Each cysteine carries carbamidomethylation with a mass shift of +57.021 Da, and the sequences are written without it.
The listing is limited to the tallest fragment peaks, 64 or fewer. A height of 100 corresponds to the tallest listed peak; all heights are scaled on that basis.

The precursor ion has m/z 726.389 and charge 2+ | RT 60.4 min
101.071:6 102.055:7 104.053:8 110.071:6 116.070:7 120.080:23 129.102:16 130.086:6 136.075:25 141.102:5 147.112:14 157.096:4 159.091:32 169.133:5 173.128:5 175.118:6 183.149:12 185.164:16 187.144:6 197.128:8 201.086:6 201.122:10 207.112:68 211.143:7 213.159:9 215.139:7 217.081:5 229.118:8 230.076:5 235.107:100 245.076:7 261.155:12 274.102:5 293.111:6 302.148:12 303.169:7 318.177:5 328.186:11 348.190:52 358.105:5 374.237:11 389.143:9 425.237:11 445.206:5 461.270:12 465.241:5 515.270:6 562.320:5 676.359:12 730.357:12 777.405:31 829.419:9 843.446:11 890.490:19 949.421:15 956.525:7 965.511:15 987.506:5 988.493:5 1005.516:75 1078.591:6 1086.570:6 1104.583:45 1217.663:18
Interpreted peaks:
y1	147.112
y2	261.155
y3	374.237
y4	461.270
y5	562.320
y6	676.359
y7	777.405
y8	890.490
y9	1005.516
y10	1104.583
y11	1217.663
b2	235.107
b3	348.190
y1-H2O	129.102
y1-NH3	130.086
y9-H2O	987.506
y9-NH3	988.493
y10-H2O	1086.570
a2	207.112
SL-CO internal	173.128
LV-CO internal	185.164
LT-CO internal	187.144
LT-H2O internal	197.128
SL internal	201.122
LV internal	213.159
LT internal	215.139
DL internal	229.118
LVD internal	328.186
F immonium	120.080
Match: SFLVDLTNTSLNK, almost certain
Elemental formula: C64H106N16O22
Calculated monoisotopic mass: 1450.7668 Da
Matched intensity: 67%
Protein: Uncharacterized protein LOC116287428 (LOC116287428, A0A6P8HBB2)
Protein positions: 347-359
Order taken from the database: S1-F2

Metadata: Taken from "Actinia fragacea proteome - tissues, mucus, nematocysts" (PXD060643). The sample was sourced from Actinia fragacea. Sample conditions: extract: SDT buffer protein extract, trypsin digest. Proteins were subjected to digestion with trypsin. The peptides were measured on Q Exactive HF.